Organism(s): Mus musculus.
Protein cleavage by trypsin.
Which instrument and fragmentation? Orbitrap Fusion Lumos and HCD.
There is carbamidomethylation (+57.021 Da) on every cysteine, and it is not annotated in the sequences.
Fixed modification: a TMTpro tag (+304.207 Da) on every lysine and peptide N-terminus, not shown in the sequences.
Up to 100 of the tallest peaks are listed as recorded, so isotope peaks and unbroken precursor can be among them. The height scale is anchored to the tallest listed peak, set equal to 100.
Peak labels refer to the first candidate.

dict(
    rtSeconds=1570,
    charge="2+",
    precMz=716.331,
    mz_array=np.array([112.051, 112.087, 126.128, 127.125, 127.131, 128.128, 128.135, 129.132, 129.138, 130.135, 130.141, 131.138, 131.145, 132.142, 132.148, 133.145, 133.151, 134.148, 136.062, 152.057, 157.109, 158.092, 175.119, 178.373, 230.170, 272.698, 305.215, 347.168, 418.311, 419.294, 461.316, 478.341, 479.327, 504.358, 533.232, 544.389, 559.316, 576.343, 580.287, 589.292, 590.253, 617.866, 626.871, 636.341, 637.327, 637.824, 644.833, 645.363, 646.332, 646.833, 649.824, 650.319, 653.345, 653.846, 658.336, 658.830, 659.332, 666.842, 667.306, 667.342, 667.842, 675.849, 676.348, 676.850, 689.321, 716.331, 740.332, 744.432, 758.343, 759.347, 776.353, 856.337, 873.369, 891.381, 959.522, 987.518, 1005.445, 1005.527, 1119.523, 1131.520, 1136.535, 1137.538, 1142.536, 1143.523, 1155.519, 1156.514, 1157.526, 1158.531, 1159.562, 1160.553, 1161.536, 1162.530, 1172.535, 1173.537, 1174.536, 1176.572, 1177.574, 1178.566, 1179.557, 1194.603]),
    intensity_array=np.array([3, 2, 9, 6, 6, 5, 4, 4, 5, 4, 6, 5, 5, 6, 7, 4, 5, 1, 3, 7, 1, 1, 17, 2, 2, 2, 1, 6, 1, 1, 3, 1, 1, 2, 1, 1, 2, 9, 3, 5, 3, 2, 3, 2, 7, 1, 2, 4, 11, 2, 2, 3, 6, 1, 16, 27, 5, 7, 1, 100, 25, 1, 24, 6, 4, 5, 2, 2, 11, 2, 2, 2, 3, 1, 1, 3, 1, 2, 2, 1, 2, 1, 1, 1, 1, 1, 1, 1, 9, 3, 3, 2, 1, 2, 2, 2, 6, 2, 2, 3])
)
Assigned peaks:
175.119  y1
347.168  y3
533.232  y5
590.253  y6
689.321  y7
461.316  b1
576.343  b2
157.109  y1-H2O
158.092  y1-NH3
758.343  y8-H3PO4
873.369  y9-H3PO4
559.316  b2-NH3
645.363  b3-H3PO4
744.432  b4-H3PO4
987.518  b7-H3PO4
1159.562  b9-H3PO4
580.287  b9-H3PO4++
667.342  p-H3PO4++
716.331  p++
112.087  imm R-NH3
305.215  tag ion
126.128  reporter
127.125  reporter
127.131  reporter
128.128  reporter
128.135  reporter
129.132  reporter
129.138  reporter
130.135  reporter
130.141  reporter
131.138  reporter
131.145  reporter
132.142  reporter
132.148  reporter
133.145  reporter
133.151  reporter
134.148  reporter
667.842  p-H3PO4++ iso1
759.347  y8-H3PO4 iso1
Peptide candidates:
#1 RDS(ph)VGGEGDR (confidence 99%)
PTMs: phosphorylation on S3; Explained intensity: 58%; Species: Mus musculus; Observed mass: 1430.647 Da